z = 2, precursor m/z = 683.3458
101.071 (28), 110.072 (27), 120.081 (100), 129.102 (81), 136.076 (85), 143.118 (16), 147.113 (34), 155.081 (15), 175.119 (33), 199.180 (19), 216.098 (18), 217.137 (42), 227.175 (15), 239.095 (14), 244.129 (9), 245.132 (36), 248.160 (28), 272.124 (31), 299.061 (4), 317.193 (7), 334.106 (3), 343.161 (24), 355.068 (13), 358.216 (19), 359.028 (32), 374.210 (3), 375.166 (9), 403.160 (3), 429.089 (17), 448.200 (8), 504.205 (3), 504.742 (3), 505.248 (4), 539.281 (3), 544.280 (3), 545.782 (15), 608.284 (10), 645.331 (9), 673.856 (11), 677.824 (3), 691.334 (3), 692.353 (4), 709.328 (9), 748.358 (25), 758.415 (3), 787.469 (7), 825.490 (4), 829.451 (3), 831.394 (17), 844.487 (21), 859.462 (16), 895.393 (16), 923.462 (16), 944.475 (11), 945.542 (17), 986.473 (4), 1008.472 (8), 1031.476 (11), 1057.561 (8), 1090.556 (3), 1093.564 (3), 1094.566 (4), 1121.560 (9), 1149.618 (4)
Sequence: MIILM(+15.99)GSATDAAR
Reliability: 99%
Molecular formula: C56H100N16O19S2
Mass error: -1.6 ppm
Explained intensity: 25%
Measured neutral mass: 1364.677 Da
Order taken from the database: M1-I2, S7-D10
Fragment ions: 217.137 a2; 245.132 b2; 175.119 y1; 748.358 y8; 358.216 b3; 216.098 internal GSA; 831.394 y9-CH4SO; 895.393 y9; 944.475 y10-CH4SO; 1121.560 y11; 1008.472 y10; 1057.561 y11-CH4SO; 448.200 y9(2+); 317.193 y3; 505.248 y10(2+) M+1; 691.334 y7; 504.742 y10(2+); 374.210 internal ILM(+15.99)

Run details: Protein digestion was performed with trypsin. Instrument for these spectra: Q Exactive HF.